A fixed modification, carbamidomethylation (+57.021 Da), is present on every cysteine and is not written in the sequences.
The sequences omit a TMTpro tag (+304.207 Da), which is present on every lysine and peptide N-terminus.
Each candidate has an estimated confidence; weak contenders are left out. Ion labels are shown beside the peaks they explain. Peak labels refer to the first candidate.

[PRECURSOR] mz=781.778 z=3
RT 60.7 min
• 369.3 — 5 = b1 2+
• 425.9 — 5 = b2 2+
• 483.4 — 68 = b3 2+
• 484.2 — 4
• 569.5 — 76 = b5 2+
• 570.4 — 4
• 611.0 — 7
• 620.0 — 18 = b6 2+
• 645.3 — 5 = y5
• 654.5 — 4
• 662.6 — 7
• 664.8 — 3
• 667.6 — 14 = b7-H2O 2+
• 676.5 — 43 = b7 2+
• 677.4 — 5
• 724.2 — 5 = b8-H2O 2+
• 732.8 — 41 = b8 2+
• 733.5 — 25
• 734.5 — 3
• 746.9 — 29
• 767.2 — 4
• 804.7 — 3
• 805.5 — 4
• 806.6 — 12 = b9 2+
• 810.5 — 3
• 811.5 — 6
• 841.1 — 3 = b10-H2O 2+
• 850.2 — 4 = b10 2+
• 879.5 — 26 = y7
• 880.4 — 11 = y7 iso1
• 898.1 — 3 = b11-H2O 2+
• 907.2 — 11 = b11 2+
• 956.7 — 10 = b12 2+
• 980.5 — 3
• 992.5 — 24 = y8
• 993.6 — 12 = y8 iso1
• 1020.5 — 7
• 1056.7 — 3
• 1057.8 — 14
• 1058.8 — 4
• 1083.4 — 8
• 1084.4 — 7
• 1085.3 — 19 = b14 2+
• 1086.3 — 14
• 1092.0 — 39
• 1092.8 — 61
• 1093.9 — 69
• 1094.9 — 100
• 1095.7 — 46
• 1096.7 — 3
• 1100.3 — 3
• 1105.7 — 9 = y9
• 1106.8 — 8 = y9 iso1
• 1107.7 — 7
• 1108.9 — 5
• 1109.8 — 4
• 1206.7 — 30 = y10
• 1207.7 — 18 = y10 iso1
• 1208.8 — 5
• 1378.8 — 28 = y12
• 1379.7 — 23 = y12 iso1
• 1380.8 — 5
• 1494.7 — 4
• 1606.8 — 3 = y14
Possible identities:
- KIDGDTIIFSNVQER, 99%
Intensity explained: 51% | Source protein: Neuronal cell adhesion molecule (NRCAM, Q92823) | Location: 411-425 | Protein's organism: Homo sapiens | Residues the ladder does not order: G4-D5, Q13-E14

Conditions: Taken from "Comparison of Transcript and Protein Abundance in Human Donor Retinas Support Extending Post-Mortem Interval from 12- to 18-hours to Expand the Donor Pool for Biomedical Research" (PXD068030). Biological source: Homo sapiens. Conditions of this sample: material: retina (macular punch inferior to fovea); mixed in multiplex: post-mortem interval 12 h and 18 h, 7 donors; fraction: high pH fraction 29% acetonitrile. The peptides come from proteins digested with trypsin. These are CID spectra acquired on Orbitrap Eclipse. Fragment tolerance: 0.5 m/z.